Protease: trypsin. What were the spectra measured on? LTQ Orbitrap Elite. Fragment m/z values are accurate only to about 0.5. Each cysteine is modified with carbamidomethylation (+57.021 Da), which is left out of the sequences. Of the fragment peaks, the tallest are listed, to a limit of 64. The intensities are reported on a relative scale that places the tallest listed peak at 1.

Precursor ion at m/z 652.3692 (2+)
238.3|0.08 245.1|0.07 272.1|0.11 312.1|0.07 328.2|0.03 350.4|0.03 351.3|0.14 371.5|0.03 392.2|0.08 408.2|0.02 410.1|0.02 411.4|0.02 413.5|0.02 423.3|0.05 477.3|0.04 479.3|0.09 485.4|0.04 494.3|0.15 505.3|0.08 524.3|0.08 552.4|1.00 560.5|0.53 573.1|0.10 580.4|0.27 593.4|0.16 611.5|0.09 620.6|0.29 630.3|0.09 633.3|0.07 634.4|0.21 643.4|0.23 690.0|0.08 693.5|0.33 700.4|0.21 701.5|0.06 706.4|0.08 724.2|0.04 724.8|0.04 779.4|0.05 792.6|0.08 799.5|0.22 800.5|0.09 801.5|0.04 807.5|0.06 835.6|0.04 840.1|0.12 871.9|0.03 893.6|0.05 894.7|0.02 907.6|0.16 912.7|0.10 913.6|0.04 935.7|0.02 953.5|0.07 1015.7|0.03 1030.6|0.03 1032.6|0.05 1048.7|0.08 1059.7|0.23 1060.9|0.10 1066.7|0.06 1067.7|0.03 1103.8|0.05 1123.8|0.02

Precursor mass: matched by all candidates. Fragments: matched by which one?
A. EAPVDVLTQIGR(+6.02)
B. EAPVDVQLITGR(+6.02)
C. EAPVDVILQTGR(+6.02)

A

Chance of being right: 99%
Fragment annotation:
  238.3 y2+ +GR(+6.02)
  351.3 y3+ +I
  479.3 y4+ +Q
  580.4 y5+ +T
  693.5 y6+ +L
  792.6 y7+ +V
  907.6 y8+ +D
  1103.8 y10+ +PV
  552.4 y10++
  611.5 b6+
  953.5 b9+ +LTQ
  1066.7 b10+ +I
  1123.8 b11+ +G
  494.3 b5-H2O+
  593.4 b6-H2O+
  706.4 b7-H2O+
  807.5 b8-H2O+
  935.7 b9-H2O+
  1048.7 b10-H2O+
  643.4 prec-H2O++
  1067.7 b10+ 13C